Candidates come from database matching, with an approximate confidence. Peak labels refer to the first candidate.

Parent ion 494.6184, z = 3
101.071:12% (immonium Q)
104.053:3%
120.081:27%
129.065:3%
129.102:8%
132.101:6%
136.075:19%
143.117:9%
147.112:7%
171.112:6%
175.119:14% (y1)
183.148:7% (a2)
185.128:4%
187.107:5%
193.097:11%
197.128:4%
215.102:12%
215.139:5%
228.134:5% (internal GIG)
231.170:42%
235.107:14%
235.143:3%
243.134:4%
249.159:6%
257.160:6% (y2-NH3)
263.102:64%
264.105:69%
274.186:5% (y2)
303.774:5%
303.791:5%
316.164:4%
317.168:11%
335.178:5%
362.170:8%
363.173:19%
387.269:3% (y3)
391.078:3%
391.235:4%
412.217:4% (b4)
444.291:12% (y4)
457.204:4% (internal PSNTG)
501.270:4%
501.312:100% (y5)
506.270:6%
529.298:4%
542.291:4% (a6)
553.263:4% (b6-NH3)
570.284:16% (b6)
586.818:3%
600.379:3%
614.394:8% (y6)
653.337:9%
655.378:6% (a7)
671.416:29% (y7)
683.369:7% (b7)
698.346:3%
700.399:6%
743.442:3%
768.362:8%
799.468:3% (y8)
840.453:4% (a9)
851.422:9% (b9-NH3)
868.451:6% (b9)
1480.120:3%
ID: LPSNTGLQGIGGIVR, 99%
Calculated mass: 1480.8362 Da
Matched intensity: 38%
Backbone bonds with an ion: 10 of 14
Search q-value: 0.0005
Measured neutral mass: 1480.833 Da

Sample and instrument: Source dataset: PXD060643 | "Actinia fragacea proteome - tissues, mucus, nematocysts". The sample was taken from Actinia fragacea. Experimental condition: extract: SDT buffer protein extract, trypsin digest. The proteins had been digested by trypsin. Spectra were recorded on Q Exactive HF using HCD fragmentation.